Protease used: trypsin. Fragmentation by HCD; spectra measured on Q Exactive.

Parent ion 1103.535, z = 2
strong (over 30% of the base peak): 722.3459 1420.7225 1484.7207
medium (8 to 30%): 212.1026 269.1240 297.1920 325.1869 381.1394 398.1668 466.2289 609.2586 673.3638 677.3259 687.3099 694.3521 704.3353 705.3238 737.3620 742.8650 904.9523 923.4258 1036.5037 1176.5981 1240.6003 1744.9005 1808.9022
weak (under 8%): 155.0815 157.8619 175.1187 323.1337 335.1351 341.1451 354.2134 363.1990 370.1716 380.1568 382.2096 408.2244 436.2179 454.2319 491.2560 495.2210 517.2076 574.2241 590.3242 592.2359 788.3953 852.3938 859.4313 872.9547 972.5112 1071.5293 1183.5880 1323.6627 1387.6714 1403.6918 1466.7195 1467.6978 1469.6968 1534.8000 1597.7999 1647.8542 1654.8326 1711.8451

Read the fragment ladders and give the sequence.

At charge 2+, a precursor m/z of 1103.535 gives a neutral mass of 2205.055 Da.

y ladder, read from the C-terminal end, beginning with water plus a proton (19.018):
y1 175.1187: +156.1009 = R
y3 363.1990: +188.0803 = a mass that would fit G + M, or S + T
y4 491.2560: +128.0570 = Q
y5 590.3242: +99.0682 = V
y6 737.3620: +147.0378 = M(+15.99)
y7 852.3938: +115.0318 = D
y8 923.4258: +71.0320 = A
y9 1036.5037: +113.0779 = L/I
y10 1183.5880: +147.0843 = F
y11 1240.6003: +57.0123 = G
y12 1387.6714: +147.0711 = F
y13 1484.7207: +97.0493 = P
y14 1597.7999: +113.0792 = L/I
y15 1654.8326: +57.0327 = G
y16 1711.8451: +57.0125 = G
y17 1808.9022: +97.0571 = P
Mass difference, last y ion to MH+: 397.16 = an unassigned stretch

b ladder from the N-terminus, baseline proton = 1.007:
b2 155.0815: +154.0742 = a mass that would fit G + P
b3 269.1240: +114.0425 = N
b4 398.1668: +129.0428 = E
b5 495.2210: +97.0542 = P
b? 609.2586: +114.0376 = possibly N, or G + G
b? 722.3459: +113.0873 = L/I
b? 1469.6968: +747.3509 = an unassigned stretch

So far the sequence reads [154.0742]NEPGGLPFGFLADM[+15.9949]VQ[188.0803]R, with masses in place of the unread parts. Read L as L or I.

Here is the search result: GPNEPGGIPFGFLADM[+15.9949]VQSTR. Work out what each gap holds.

154.0742: GP, 154.074 by calculation
188.0803: ST, 188.080 by calculation
Total: 2205.052 Da calculated, 2205.055 Da from the precursor.

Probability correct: 0.99
Marked peaks: y1+ +R = 175.1187, y3+ +ST = 363.1990, y4+ +Q = 491.2560, y5+ +V = 590.3242, y6+ +M[+15.9949] = 737.3620, y7+ +D = 852.3938, y8+ +A = 923.4258, y9+ +L = 1036.5037, y10+ +F = 1183.5880, y11+ +G = 1240.6003, y12+ +F = 1387.6714, y13+ +P = 1484.7207, y13++ = 742.8650, y14+ +I = 1597.7999, y15+ +G = 1654.8326, y16+ +G = 1711.8451, y17+ +P = 1808.9022, y17++ = 904.9523, b2+ +GP = 155.0815, b3+ +N = 269.1240, b4+ +E = 398.1668, b5+ +P = 495.2210, b7+ +GG = 609.2586, b8+ +I = 722.3459, b15+ = 1469.6968, y6-CH4SO+ = 673.3638, y7-CH4SO+ = 788.3953, y8-CH4SO+ = 859.4313, y9-CH4SO+ = 972.5112, y11-CH4SO+ = 1176.5981, y12-CH4SO+ = 1323.6627, y13-CH4SO+ = 1420.7225, y13-H2O+ = 1466.7195, y13-NH3+ = 1467.6978, y16-CH4SO+ = 1647.8542, y17-CH4SO+ = 1744.9005, y17-CH4SO++ = 872.9547, b4-H2O+ = 380.1568, b4-NH3+ = 381.1394, b7-NH3+ = 592.2359, b8-H2O+ = 704.3353, b8-NH3+ = 705.3238, a4+ = 370.1716, a8+ = 694.3521, prec-CH4SO++ = 1071.5293, internal PN = 212.1026, internal PNE-H2O = 323.1337, internal PGGI = 325.1869, internal PNE = 341.1451